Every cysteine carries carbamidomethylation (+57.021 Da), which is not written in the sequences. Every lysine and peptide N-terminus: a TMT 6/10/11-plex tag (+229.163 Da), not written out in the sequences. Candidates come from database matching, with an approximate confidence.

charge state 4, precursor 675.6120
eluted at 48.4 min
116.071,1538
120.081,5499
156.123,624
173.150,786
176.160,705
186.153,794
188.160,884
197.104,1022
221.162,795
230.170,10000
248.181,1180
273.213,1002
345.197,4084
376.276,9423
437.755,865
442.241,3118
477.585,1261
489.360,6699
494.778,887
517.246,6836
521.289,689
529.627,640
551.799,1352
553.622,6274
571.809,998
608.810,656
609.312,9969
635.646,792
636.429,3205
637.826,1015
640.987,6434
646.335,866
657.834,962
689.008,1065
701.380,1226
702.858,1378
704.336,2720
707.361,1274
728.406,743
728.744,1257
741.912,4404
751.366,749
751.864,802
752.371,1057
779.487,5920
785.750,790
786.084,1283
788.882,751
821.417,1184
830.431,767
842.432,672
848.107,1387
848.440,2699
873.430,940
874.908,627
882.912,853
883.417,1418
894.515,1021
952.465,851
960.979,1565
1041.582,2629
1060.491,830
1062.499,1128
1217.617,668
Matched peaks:
376.276	y1+ +K
489.360	y2+ +L
636.429	y3+ +F
779.487	y4+ +E[Methyl]
894.515	y5+ +D
1041.582	y6+ +F
741.912	y10++
728.406	y14+++
785.750	y16+++ +GD
345.197	b1+ +D
517.246	b3+ +GD
437.755	b4++ +K
494.778	b5++ +N
551.799	b6++ +N
1217.617	b7+ +D
609.312	b7++
637.826	b8++ +G
477.585	b9+++ +R
553.622	b11+++ +ID
960.979	b13++ +FD
640.987	b13+++
707.361	b9-NH3++
821.417	b11-NH3++
952.465	b13-NH3++
442.241	internal-DGRI
701.380	internal-DKNN
120.081	imm F
230.170	tag ion
728.744	y14+++ M+1
786.084	y16+++ M+1
ID: DGDKNNDGRIDFDE[Methyl]FLK (prob. 90%)
PTMs: methylation on E14
Chemical formula: C110[13C]12H190N27[15N]3O38
Calculated monoisotopic mass: 2698.4171 Da
Error: +0.7 ppm
Share of listed intensity explained: 75%
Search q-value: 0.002
Protein's organism: Mus musculus
Observed mass: 2698.419 Da
Order not shown by the fragments: G2-D3, I10-D11

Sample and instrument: Material from Mus musculus was analysed. Recorded for this sample: strain: C57BL/6 background; material: tibialis anterior muscle; health: mixed: healthy and Duchenne muscular dystrophy models; multiplexed genotypes: wild type, mdx, mdx52 (3 mice each); fraction: IEF fraction 29. The proteins had been digested by trypsin. MS instrument: Q Exactive | fragmentation: HCD.